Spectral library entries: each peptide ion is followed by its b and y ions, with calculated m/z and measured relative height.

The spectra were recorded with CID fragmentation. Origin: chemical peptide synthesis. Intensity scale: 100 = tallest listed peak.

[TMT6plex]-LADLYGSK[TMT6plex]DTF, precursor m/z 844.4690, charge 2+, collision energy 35
343.254 10 b1+
414.291 7 b2+
529.318 58 b3+
637.827 1 y9++
642.402 12 b4+
653.892 10 b8++
673.346 2 y10++
711.406 100 b9++
739.419 8 y4+
761.930 17 b10++
805.466 15 b5+
826.451 25 y5+
862.487 4 b6+
883.472 17 y6+
949.519 3 b7+
1046.536 12 y7+
1159.620 37 y8+
1274.647 8 y9+
1345.684 9 y10+

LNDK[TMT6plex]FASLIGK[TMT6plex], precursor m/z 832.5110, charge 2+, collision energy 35
343.161 8 b3+
376.276 66 y1+
409.271 2 y6++
424.247 4 b5++
433.297 33 y2+
459.766 12 b6++
482.805 4 y7++
503.282 3 b7++
546.381 34 y3+
616.366 27 b9++
644.877 55 b10++
659.465 8 y4+
661.434 9 y8++
700.419 11 b4+
718.948 81 y9++
746.497 26 y5+
775.969 24 y10++
817.534 100 y6+
847.488 9 b5+
918.525 32 b6+
964.603 12 y7+
1005.557 14 b7+
1118.641 15 b8+
1231.725 5 b9+
1288.746 13 b10+
1321.861 3 y8+

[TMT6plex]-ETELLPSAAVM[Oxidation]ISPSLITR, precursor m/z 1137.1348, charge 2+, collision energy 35
359.213 4 b1+
460.260 6 b2+
589.367 50 y5+
686.420 10 y6+
702.387 88 b4+
773.452 14 y7+
815.471 100 b5+
886.536 6 y8+
912.524 2 b6+
999.556 4 b7+
1033.571 4 y9+
1070.593 6 b8+
1141.630 8 b9+
1203.677 6 y11+
1240.699 10 b10+
1274.714 2 y12+
1361.746 2 y13+
1387.734 4 b11+
1458.798 78 y14+
1500.818 4 b12+
1571.883 10 y15+
1587.850 4 b13+
1684.903 6 b14+
1915.057 2 y18+

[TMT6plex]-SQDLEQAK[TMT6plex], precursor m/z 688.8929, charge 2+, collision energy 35
317.202 7 b1+
376.276 39 y1+
409.253 2 y5++
445.261 9 b2+
447.313 15 y2+
560.288 100 b3+
575.371 25 y3+
673.372 33 b4+
704.414 18 y4+
802.414 25 b5+
817.498 86 y5+
930.473 19 b6+
932.525 13 y6+
1001.510 20 b7+
1060.584 10 y7+

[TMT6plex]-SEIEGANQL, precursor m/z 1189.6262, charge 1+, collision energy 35
446.245 31 b2+
559.329 29 b3+
688.371 74 b4+
744.389 2 y7+
745.393 39 b5+
816.430 62 b6+
930.473 59 b7+
1058.532 100 b8+

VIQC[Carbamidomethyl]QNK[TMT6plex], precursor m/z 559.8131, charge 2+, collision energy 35
213.160 7 b2+
341.218 9 b3+
376.276 38 y1+
389.708 9 y4++
453.737 100 y5++
490.319 30 y2+
501.249 15 b4+
510.279 21 y6++
618.377 18 y3+
629.308 11 b5+
743.350 11 b6+
778.408 43 y4+
906.466 11 y5+

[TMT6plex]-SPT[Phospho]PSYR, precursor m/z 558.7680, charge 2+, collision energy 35
175.119 3 y1+
317.202 7 b1+
338.182 3 y2+
414.255 1 b2+
522.267 100 y4+
595.269 10 b3+
703.281 2 y5+
800.334 2 y6+
942.417 1 b6+

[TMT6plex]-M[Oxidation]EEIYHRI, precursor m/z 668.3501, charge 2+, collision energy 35
288.203 4 y2+
294.666 2 y4++
377.206 7 b1+
415.730 1 y6++
425.262 8 y3+
480.251 3 y7++
506.248 14 b2+
524.752 14 b6++
588.325 23 y4+
602.803 62 b7++
635.291 100 b3+
701.409 26 y5+
748.375 7 b4+
830.452 18 y6+
911.438 7 b5+
959.495 11 y7+
1048.497 4 b6+

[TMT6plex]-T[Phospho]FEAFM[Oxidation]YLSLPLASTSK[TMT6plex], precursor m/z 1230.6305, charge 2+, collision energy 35
376.276 2 y1+
411.184 3 b1+
463.308 4 y2+
564.355 4 y3+
651.387 11 y4+
687.295 7 b3+
722.425 8 y5+
758.332 7 b4+
835.509 2 y6+
887.487 2 y14++
905.401 10 b5+
932.561 100 y7+
1045.646 20 y8+
1052.436 6 b6+
1132.677 41 y9+
1215.500 3 b7+
1245.762 14 y10+
1328.583 15 b8+
1408.825 15 y11+
1415.616 2 b9+
1528.700 7 b10+
1555.860 8 y12+
1702.929 7 y13+
1738.836 1 b12+
1773.966 9 y14+
1809.874 2 b13+
1903.008 3 y15+

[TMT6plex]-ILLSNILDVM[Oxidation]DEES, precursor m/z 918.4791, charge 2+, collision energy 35
343.254 8 b1+
364.135 1 y3+
456.338 15 b2+
479.162 4 y4+
569.422 19 b3+
626.197 57 y5+
656.454 9 b4+
725.266 15 y6+
770.497 25 b5+
840.293 32 y7+
883.581 83 b6+
953.377 39 y8+
996.665 56 b7+
1066.461 10 y9+
1111.692 24 b8+
1180.504 4 y10+
1210.761 100 b9+
1267.536 7 y11+
1357.796 23 b10+
1380.620 7 y12+
1472.823 5 b11+
1493.704 4 y13+
1601.866 7 b12+

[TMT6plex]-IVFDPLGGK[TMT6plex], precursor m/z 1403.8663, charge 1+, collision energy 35
433.297 1 y2+
442.323 2 b2+
490.319 6 y3+
589.391 3 b3+
603.403 2 y4+
700.456 100 y5+
704.418 45 b4+
801.471 1 b5+
815.482 5 y6+
914.555 5 b6+
962.551 7 y7+
971.576 5 b7+
1028.598 5 b8+
1061.619 11 y8+

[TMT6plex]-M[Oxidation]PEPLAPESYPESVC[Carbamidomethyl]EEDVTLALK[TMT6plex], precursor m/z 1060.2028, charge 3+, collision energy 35
376.276 50 y1+
377.206 11 b1+
489.360 52 y2+
559.337 2 y8++
560.397 49 y3+
603.301 13 b3+
623.858 1 y9++
673.481 24 y4+
700.354 1 b4+
703.874 6 y10++
774.529 58 y5+
796.924 5 y12++
813.438 26 b5+
861.445 1 y13++
873.597 15 y6+
884.475 100 b6+
909.971 24 y14++
981.528 3 b7+
988.624 13 y7+
991.503 8 y15++
1099.540 1 y17++
1110.570 10 b8+
1117.667 7 y8+
1148.067 17 y18++
1183.585 5 y19++
1197.602 9 b9+
1246.709 7 y9+
1288.654 4 y21++
1360.666 61 b10+
1406.740 13 y10+
1505.808 3 y11+
1586.761 4 b12+
1592.840 3 y12+
1772.861 13 b14+
1818.936 7 y14+
1932.892 1 b15+

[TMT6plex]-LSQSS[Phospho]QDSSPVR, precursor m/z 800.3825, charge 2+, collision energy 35
343.254 16 b1+
371.240 10 y3+
430.286 7 b2+
458.272 11 y4+
545.304 100 y5+
558.345 13 b3+
585.743 1 y10++
645.377 7 b4+
660.331 10 y6+
788.390 19 y7+
940.434 7 b6+
955.388 5 y8+
1042.420 4 y9+
1055.461 37 b7+
1142.493 5 b8+
1229.525 1 b9+
1257.511 9 y11+
1326.578 2 b10+
1425.646 9 b11+